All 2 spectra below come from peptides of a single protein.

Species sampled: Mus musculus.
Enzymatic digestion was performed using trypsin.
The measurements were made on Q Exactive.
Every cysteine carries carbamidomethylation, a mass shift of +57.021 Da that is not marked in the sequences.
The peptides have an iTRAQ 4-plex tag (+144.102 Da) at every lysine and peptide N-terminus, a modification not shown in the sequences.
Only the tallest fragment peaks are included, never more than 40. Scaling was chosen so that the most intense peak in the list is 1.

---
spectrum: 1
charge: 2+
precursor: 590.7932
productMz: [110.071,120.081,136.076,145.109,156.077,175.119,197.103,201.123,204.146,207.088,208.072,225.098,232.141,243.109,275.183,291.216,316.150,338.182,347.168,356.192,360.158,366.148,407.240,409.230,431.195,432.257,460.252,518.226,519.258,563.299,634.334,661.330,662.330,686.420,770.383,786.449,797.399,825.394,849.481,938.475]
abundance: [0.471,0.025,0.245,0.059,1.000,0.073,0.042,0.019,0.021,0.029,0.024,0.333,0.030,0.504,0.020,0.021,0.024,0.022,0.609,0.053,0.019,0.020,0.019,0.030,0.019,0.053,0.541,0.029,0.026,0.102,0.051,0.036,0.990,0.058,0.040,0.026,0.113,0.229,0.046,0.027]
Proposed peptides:
#1 SDIMAYLSH (prob. 99%)
Assigned peaks: 110.071 imm H, 136.076 imm Y, 145.109 cleaved tag, 156.077 y1, 201.123 LS internal, 204.146 a1, 225.098 y2-H2O, 232.141 b1, 243.109 y2, 338.182 y3-H2O, 347.168 b2, 356.192 y3, 360.158 DIM internal, 366.148 MAY internal, 431.195 DIMA internal, 432.257 a3, 460.252 b3, 519.258 y4, 634.334 a5, 662.330 b5, 797.399 a6, 825.394 b6, 938.475 b7

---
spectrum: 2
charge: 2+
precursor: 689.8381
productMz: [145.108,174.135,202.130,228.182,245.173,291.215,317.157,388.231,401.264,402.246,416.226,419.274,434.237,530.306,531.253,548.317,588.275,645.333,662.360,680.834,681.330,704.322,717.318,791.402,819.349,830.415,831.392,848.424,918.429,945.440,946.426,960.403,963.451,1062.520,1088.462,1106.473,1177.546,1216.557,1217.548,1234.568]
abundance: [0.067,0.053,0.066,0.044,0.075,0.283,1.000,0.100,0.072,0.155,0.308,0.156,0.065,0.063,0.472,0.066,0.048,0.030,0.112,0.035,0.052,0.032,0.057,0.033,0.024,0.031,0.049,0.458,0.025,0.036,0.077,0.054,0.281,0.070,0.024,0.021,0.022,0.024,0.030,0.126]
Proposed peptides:
#1 GDVN(+0.98)GENEQK (prob. 99%)
Assigned peaks: 145.108 cleaved tag, 174.135 a1, 202.130 b1, 291.215 y1, 317.157 b2, 388.231 a3, 401.264 y2-H2O, 402.246 y2-NH3, 416.226 b3, 419.274 y2, 530.306 y3-H2O, 531.253 b4, 548.317 y3, 588.275 b5, 645.333 y4-NH3, 662.360 y4, 680.834 parent-H2O^2, 681.330 parent-NH3^2, 717.318 b6, 791.402 y5, 830.415 y6-H2O, 831.392 y6-NH3, 848.424 y6, 945.440 y7-H2O, 946.426 y7-NH3, 960.403 b8, 963.451 y7, 1062.520 y8, 1088.462 b9, 1177.546 y9

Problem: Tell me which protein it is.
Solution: Epididymal secretory glutathione peroxidase (Gpx5, P21765).

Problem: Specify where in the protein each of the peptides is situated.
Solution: GDVNGENEQK (138-147), SDIMAYLSH (209-217).

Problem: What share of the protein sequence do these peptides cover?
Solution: A total of 19 of 221 residues (9%).